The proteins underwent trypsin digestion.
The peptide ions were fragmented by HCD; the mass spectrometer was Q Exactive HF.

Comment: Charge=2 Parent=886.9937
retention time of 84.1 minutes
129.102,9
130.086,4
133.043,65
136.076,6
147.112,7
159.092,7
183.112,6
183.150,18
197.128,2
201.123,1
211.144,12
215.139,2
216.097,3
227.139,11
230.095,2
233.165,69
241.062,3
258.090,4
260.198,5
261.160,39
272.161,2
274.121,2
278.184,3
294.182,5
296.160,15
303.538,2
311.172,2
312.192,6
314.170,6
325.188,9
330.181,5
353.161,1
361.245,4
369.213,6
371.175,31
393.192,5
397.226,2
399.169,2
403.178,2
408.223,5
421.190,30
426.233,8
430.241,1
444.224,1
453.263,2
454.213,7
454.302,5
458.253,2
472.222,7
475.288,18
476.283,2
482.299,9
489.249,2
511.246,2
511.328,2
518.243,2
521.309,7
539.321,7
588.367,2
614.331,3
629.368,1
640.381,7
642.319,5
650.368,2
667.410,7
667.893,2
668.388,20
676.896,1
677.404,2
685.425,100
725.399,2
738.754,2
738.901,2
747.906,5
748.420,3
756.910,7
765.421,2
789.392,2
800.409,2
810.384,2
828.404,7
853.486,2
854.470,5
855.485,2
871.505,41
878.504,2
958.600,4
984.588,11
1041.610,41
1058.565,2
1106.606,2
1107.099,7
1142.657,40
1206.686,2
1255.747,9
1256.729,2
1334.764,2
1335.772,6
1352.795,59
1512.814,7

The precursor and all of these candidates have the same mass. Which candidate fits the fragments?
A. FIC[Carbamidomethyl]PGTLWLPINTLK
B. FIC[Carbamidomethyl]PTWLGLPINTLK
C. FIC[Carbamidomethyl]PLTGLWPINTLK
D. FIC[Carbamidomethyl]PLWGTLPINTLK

FIC[Carbamidomethyl]PLTGLWPINTLK, listed as C. b and y ions that find a matching peak: 16 for A, 14 for B, 20 for C and 15 for D.

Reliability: confident
Assigned peaks: 129.102 is y1-H2O | 130.086 is y1-NH3 | 133.043 is Imm-C(cam) | 147.112 is y1 | 159.092 is Imm-W | 183.150 is internal-PL-CO | 197.128 is internal-LT-H2O | 211.144 is internal-PL | 215.139 is internal-LT | 216.097 is internal-NT | 230.095 is internal-C[Carbamidomethyl]P-CO | 233.165 is a2 | 258.090 is internal-C[Carbamidomethyl]P | 260.198 is y2 | 261.160 is b2 | 272.161 is internal-LTG | 274.121 is internal-IC[Carbamidomethyl] | 294.182 is internal-PLT-H2O | 312.192 is internal-PLT | 325.188 is internal-PIN | 361.245 is y3 | 369.213 is internal-PLTG | 371.175 is internal-IC[Carbamidomethyl]P | 393.192 is a3 | 397.226 is internal-LWP | 403.178 is b3-H2O | 421.190 is b3 | 426.233 is internal-PINT | 472.222 is internal-C[Carbamidomethyl]PLT | 475.288 is y4 | 482.299 is internal-PLTGL | 518.243 is b4 | 521.309 is y9++ | 539.321 is internal-PINTL | 588.367 is y5 | 667.410 is y6-H2O | 667.893 is y12-H2O++ | 676.896 is y12++ | 677.404 is y12++ isotope | 685.425 is y6 | 747.906 is y13-H2O++ | 756.910 is y13++ | 789.392 is b7 | 853.486 is y7-H2O | 854.470 is y7-NH3 | 871.505 is y7 | 984.588 is y8 | 1041.610 is y9 | 1142.657 is y10 | 1255.747 is y11 | 1335.772 is y12-NH3 | 1352.795 is y12 | 1512.814 is y13